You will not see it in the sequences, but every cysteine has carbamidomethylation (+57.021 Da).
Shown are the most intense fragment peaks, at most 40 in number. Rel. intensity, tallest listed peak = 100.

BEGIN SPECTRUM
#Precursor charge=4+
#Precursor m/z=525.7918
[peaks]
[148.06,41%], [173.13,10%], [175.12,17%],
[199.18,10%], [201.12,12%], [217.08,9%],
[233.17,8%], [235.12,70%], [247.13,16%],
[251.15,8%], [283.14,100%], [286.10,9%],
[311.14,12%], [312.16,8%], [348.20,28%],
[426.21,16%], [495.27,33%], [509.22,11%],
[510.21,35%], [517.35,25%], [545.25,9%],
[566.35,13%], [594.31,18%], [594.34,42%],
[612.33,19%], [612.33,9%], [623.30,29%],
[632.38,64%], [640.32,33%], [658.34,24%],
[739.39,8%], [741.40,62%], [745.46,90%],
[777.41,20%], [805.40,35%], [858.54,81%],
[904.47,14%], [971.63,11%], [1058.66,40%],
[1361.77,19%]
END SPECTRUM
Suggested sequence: QFHNLVSSESLLIDTLKR [0.99]
Modifications: none; Molecular formula: C93H154N26O29; Matched intensity: 46%; Bonds covered: 9 of 17; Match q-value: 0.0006; Protein match: mannose-1-phosphate guanylyltransferase (HWQ14_12995, A0A7H8UFG3); Position in protein: 26-43; Neutral mass: 2099.138 Da; Order not shown by the fragments: Q1-L5, S7-E9, T15-K17
Matched peaks:
745.46	y6
858.54	y7
632.38	y5
1058.66	y9
510.21	b4-NH3
640.32	b5
623.30	b5-NH3
517.35	y4
1361.77	y12
612.33	a5
175.12	y1
201.12	int SL
971.63	y8
509.22	b4-H2O
173.13	int SL-CO
217.08	int SE
739.39	b6

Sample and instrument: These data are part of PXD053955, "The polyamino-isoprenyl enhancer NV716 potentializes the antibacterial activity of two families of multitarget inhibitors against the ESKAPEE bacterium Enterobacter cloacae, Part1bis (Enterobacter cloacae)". Organism: Enterobacter cloacae. The sample: strain: ATCC 23355; material: cell lysate; extract: streptavidin enrichment of click-labelled proteins. enzyme=trypsin. Instrument used: Q Exactive Plus. Fragments with a clear isotope pattern were recalculated as singly charged ions.